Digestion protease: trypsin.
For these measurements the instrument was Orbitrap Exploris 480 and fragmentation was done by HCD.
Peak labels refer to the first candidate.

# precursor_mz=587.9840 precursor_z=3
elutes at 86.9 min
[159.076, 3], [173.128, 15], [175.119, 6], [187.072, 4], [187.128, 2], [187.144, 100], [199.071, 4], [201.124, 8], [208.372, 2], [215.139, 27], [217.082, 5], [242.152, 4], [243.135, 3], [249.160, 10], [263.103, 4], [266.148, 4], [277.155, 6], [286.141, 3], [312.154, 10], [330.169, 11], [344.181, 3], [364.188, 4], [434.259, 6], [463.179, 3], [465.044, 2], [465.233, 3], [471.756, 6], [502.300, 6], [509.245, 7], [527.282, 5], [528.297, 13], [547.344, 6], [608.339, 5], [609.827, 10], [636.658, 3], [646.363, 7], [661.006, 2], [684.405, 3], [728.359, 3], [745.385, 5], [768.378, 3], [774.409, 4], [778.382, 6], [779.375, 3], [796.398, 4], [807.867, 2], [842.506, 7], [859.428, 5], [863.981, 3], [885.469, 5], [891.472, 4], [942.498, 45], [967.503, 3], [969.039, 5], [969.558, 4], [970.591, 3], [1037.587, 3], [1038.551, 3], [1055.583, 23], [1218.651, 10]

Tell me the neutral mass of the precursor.
The m/z less the proton mass (1.00728), all multiplied by 3, is 1760.930 Da.

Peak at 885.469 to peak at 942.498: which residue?
Observed difference: 57.029. Matching residue: glycine (G). Residue mass: 57.021.

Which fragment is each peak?
434.259 -> y4, 547.344 -> y5, 684.405 -> y6, 885.469 -> y8, 942.498 -> y9, 471.756 -> y9++, 1055.583 -> y10, 528.297 -> y10++, 1218.651 -> y11, 609.827 -> y11++, 774.409 -> y14++, 215.139 -> b2, 344.181 -> b3, 1037.587 -> y10-H2O, 1038.551 -> y10-NH3, 187.144 -> a2, 173.128 -> internal-SL-CO, 199.071 -> internal-ES-H2O, 201.124 -> internal-SL, 217.082 -> internal-ES, 243.135 -> internal-LE, 249.160 -> internal-LY-CO, 277.155 -> internal-LY, 312.154 -> internal-LES-H2O, 330.169 -> internal-LES, 364.188 -> internal-SLY

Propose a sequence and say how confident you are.
TLESLYLGSNHISSIK
ID confidence: 99%

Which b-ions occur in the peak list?
b2 and b3.